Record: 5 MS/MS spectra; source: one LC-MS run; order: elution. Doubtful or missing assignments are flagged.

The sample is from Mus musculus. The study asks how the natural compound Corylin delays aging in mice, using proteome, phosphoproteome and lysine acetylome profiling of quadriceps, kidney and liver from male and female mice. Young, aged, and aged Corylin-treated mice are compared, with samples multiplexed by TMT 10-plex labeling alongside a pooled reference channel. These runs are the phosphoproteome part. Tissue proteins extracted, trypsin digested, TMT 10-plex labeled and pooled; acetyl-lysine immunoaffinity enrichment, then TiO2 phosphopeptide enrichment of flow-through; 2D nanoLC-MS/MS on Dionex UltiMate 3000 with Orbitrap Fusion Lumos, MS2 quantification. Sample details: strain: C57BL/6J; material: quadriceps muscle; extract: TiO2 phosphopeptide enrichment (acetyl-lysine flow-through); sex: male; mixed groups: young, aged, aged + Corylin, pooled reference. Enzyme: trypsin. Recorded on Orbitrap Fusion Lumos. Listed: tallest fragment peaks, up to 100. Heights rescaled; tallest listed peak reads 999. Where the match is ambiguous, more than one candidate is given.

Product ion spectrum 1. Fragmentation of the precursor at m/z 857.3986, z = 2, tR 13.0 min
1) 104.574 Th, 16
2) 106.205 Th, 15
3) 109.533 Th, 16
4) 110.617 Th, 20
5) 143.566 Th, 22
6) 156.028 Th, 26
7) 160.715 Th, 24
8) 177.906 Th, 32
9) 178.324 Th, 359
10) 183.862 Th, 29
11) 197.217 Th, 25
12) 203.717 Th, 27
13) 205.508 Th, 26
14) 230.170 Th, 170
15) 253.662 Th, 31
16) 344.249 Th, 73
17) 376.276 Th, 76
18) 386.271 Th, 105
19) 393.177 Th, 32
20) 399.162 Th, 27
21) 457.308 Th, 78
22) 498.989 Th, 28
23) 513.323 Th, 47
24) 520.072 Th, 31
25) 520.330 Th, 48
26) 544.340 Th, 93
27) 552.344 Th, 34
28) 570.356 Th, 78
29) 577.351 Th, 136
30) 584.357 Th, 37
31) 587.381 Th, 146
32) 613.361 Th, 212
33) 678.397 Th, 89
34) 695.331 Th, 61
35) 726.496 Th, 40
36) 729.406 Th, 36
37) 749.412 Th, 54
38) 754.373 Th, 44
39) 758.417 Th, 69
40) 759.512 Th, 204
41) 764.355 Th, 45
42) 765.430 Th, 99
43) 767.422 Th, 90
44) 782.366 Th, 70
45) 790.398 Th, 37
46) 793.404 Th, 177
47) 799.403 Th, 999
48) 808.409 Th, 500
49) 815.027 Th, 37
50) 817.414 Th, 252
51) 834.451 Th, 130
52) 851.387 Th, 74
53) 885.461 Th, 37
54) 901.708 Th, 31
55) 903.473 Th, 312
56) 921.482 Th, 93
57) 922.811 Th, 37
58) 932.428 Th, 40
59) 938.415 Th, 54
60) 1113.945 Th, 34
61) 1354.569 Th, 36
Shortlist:
1. [TMT6plex]-RASC[Methylthio]SS[Phospho]STGGSK[TMT6plex] with an M+2 precursor - 90%
Explained peaks: 230.170 [cleaved tag] | 376.276 [y1] | 386.271 [b1] | 457.308 [b2] | 520.330 [y3] | 544.340 [b3] | 577.351 [y4] | 678.397 [y5] | 765.430 [y6] | 834.451 [y7-H3PO4] | 921.482 [y8-H3PO4] | 932.428 [y7]

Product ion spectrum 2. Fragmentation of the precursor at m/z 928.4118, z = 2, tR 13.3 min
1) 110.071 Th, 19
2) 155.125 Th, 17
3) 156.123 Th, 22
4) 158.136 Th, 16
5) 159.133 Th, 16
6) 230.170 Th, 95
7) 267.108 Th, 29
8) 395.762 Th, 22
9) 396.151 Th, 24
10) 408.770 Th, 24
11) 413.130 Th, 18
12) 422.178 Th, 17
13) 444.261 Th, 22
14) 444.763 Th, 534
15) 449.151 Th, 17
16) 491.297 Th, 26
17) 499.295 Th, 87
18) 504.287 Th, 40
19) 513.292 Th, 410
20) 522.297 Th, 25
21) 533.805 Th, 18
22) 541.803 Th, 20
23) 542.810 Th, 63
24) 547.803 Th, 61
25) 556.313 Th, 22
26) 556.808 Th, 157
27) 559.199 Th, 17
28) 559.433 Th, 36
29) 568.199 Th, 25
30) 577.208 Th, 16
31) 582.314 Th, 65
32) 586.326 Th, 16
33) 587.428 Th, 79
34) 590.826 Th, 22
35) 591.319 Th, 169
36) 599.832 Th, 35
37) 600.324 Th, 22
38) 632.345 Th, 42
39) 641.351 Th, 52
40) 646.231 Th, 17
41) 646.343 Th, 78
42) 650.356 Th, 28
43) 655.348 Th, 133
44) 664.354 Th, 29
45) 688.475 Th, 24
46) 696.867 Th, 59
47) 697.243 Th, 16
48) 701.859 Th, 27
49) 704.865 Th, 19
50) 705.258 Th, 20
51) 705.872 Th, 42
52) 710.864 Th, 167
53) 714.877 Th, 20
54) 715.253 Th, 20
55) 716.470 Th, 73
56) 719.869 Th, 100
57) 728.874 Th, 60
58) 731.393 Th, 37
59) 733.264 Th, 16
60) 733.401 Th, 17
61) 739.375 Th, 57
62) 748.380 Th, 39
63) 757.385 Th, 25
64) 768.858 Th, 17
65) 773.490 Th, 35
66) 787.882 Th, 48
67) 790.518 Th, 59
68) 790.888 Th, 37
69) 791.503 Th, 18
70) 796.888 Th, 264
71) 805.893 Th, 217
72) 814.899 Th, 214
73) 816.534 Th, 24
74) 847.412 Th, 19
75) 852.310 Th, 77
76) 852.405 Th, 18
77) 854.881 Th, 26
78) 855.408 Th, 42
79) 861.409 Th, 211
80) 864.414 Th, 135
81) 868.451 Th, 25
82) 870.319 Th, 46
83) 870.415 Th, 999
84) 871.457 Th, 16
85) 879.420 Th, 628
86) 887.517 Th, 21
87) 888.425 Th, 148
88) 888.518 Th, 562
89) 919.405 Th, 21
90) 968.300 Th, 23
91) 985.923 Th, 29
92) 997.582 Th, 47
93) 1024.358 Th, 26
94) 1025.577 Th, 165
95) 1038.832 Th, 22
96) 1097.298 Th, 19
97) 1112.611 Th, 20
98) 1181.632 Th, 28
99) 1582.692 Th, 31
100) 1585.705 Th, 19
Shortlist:
1. [TMT6plex]-K[TMT6plex]EGDHSS[Phospho]QEGDE - 99%
Explained peaks: 110.071 [imm(H)] | 230.170 [cleaved tag] | 449.151 [y4] | 547.803 [b6-H2O++] | 556.808 [b6++] | 559.199 [y5-H2O] | 559.433 [a1] | 577.208 [y5] | 587.428 [b1] | 591.319 [b7-H3PO4++] | 646.231 [y6-H3PO4] | 655.348 [b8-H3PO4++] | 688.475 [a2] | 716.470 [b2] | 719.869 [b9-H3PO4++] | 733.264 [y7-H3PO4] | 748.380 [b10-H3PO4++] | 768.858 [b9++] | 773.490 [b3] | 805.893 [b11-H3PO4++] | 854.881 [b11++] | 870.319 [y8-H3PO4] | 879.420 [precursor-H3PO4++] | 888.518 [b4] | 919.405 [precursor-H2O++] | 968.300 [y8] | 997.582 [a5] | 1025.577 [b5] | 1112.611 [b6] | 1181.632 [b7-H3PO4]

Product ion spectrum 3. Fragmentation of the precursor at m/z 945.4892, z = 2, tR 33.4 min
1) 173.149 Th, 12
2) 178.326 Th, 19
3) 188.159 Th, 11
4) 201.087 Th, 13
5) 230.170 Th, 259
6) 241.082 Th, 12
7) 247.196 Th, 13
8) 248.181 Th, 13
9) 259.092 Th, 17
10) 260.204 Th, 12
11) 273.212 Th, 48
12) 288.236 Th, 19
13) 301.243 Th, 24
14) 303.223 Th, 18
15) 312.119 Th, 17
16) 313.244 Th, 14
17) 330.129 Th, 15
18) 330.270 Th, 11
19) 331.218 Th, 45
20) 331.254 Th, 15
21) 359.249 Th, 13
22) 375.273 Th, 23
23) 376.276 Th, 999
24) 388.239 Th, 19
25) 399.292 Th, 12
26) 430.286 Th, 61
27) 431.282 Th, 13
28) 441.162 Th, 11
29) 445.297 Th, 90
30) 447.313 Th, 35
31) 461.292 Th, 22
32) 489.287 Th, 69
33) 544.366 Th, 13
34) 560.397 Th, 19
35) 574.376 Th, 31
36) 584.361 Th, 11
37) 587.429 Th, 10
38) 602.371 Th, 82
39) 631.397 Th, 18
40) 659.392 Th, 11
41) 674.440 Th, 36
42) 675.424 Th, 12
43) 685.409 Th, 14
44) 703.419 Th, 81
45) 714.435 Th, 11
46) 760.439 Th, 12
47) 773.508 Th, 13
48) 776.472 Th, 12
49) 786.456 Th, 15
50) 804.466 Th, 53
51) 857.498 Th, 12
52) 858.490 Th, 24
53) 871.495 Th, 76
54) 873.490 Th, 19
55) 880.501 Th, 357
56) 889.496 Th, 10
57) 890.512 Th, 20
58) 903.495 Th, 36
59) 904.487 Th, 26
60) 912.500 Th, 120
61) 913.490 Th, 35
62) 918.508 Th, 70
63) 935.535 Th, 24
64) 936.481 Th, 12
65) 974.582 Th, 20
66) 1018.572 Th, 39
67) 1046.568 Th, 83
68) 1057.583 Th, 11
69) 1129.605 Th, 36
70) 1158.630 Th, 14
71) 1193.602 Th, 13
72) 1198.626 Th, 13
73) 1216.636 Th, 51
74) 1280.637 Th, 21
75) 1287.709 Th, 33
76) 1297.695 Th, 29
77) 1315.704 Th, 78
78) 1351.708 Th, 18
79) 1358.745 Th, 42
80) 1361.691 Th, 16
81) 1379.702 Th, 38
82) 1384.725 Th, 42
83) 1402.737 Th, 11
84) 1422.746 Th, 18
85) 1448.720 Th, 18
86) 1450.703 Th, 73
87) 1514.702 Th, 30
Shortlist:
1. [TMT6plex]-TGTLTTNQMSVC[Methylthio]K[TMT6plex] with an M+2 precursor - 99%
Explained peaks: 230.170 [cleaved tag] | 303.223 [a1] | 331.218 [b1] | 359.249 [y1-NH3] | 376.276 [y1] | 388.239 [b2] | 461.292 [a3] | 489.287 [b3] | 574.376 [a4] | 584.361 [b4-H2O] | 602.371 [b4] | 675.424 [a5] | 685.409 [b5-H2O] | 703.419 [b5] | 776.472 [a6] | 786.456 [b6-H2O] | 804.466 [b6] | 890.512 [a7] | 918.508 [b7] | 1018.572 [a8] | 1046.568 [b8]

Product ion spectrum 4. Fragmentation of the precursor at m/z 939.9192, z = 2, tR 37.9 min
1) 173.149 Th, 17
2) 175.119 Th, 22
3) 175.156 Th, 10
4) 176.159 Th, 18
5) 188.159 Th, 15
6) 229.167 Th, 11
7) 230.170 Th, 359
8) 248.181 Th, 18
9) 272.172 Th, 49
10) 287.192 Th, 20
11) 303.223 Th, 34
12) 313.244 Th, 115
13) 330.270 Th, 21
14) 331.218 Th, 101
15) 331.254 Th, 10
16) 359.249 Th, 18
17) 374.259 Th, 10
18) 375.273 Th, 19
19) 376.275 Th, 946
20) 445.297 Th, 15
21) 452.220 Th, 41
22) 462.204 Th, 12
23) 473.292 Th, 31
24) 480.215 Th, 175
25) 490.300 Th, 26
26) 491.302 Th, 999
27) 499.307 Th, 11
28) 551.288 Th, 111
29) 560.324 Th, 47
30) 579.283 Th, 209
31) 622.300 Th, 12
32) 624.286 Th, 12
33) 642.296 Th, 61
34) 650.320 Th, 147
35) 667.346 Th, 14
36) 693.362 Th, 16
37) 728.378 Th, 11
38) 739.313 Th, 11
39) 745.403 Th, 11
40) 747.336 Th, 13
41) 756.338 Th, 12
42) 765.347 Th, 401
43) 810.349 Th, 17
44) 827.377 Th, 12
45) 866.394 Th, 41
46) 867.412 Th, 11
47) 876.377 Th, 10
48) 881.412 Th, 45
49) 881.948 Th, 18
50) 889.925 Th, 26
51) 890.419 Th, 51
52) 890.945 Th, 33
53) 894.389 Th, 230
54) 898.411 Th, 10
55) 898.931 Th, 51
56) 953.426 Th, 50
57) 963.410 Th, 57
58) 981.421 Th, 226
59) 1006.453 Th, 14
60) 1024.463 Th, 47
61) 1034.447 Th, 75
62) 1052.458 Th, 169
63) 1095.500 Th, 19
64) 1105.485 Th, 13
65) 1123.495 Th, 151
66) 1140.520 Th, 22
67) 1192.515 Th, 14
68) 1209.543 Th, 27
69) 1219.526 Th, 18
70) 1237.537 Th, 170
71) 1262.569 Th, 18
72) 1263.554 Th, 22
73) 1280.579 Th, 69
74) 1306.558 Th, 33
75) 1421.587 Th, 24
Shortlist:
1. [TMT6plex]-TC[Methylthio]VADESAANC[Trioxidation]DK[TMT6plex] - 90%
Explained peaks: 230.170 [cleaved tag] | 303.223 [a1] | 331.218 [b1] | 359.249 [y1-NH3] | 376.275 [y1] | 452.220 [a2] | 462.204 [b2-H2O] | 473.292 [y2-H2O] | 480.215 [b2] | 491.302 [y2] | 551.288 [a3] | 579.283 [b3] | 624.286 [y3-H2O] | 642.296 [y3] | 650.320 [b4] | 739.313 [y4-NH3] | 747.336 [b5-H2O] | 756.338 [y4] | 765.347 [b5] | 810.349 [y5-NH3] | 827.377 [y5] | 866.394 [a6] | 876.377 [b6-H2O] | 894.389 [b6] | 898.411 [y6] | 953.426 [a7] | 963.410 [b7-H2O] | 981.421 [b7] | 1024.463 [a8] | 1034.447 [b8-H2O] | 1052.458 [b8] | 1095.500 [a9] | 1105.485 [b9-H2O] | 1123.495 [b9] | 1209.543 [a10] | 1219.526 [b10-H2O] | 1237.537 [b10]

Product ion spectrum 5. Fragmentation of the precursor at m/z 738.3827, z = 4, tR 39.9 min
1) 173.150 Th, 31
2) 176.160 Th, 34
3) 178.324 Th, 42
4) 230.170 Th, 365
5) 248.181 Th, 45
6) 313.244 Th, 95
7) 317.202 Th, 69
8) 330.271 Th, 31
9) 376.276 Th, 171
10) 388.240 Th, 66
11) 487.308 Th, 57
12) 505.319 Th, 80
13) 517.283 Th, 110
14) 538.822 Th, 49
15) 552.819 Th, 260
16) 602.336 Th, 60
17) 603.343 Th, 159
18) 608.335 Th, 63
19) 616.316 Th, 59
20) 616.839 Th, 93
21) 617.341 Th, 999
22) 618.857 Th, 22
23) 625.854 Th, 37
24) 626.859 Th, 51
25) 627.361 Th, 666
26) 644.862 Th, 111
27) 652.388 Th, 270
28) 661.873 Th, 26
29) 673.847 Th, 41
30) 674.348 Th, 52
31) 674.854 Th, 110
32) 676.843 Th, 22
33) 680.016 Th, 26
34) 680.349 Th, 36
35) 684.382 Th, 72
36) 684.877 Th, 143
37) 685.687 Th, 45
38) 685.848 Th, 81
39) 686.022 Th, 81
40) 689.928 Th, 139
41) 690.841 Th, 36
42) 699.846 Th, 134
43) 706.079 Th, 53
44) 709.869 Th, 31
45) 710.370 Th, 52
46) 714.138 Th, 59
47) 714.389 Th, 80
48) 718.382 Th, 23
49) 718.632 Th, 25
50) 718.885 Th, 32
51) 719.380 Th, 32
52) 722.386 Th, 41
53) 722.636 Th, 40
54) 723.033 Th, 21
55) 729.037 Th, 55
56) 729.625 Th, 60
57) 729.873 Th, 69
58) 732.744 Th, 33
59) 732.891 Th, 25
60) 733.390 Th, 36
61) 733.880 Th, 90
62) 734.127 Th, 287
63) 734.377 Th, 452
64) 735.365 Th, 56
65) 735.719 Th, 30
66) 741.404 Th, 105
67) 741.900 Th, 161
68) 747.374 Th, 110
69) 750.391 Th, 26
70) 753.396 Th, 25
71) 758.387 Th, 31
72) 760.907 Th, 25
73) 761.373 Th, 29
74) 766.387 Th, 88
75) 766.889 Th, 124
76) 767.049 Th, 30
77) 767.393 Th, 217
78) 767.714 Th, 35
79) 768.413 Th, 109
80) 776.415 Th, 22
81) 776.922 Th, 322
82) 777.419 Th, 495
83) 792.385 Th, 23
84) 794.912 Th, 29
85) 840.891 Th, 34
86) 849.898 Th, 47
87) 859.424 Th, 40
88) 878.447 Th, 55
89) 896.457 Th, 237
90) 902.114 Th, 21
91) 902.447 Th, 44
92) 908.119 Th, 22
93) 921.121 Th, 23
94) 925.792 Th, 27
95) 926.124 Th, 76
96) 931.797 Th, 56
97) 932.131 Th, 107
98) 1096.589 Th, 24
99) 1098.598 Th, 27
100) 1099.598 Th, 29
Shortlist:
1. [TMT6plex]-SAETEK[TMT6plex]EMAN[Deamidated]M[Oxidation]K[TMT6plex]EDFEK[TMT6plex] - 65%
2. [TMT6plex]-SAETEK[TMT6plex]EM[Oxidation]AN[Deamidated]MK[TMT6plex]EDFEK[TMT6plex] - 25%
3. [TMT6plex]-SAETEK[TMT6plex]EMANM[Oxidation]K[TMT6plex]EDFEK[TMT6plex] with an M+1 precursor - 5%
Explained peaks for the leading candidate: 230.170 [cleaved tag] | 317.202 [b1] | 376.276 [y1] | 388.240 [b2] | 487.308 [y2-H2O] | 505.319 [y2] | 517.283 [b3] | 552.819 [b6++] | 602.336 [K[TMT6plex]ED internal] | 608.335 [b7-H2O++] | 617.341 [b7++] | 627.361 [y6++] | 652.388 [y3] | 674.348 [b8-NH3++] | 709.869 [b9-NH3++] | 710.370 [b9-NH3++ isotope] | 718.382 [b9++] | 718.885 [b9++ isotope] | 719.380 [a5] | 722.386 [precursor-CH4SO++++] | 722.636 [precursor-CH4SO++++ isotope] | 733.880 [precursor-H2O++++] | 734.127 [precursor-NH3++++] | 734.377 [precursor-NH3++++ isotope] | 747.374 [b5] | 750.391 [y4-NH3] | 758.387 [y8++] | 766.889 [b10-H2O++] | 767.049 [b14+++] | 767.393 [b10-H2O++ isotope] | 840.891 [b11-NH3++] | 859.424 [y10++] | 878.447 [y5-H2O] | 896.457 [y5]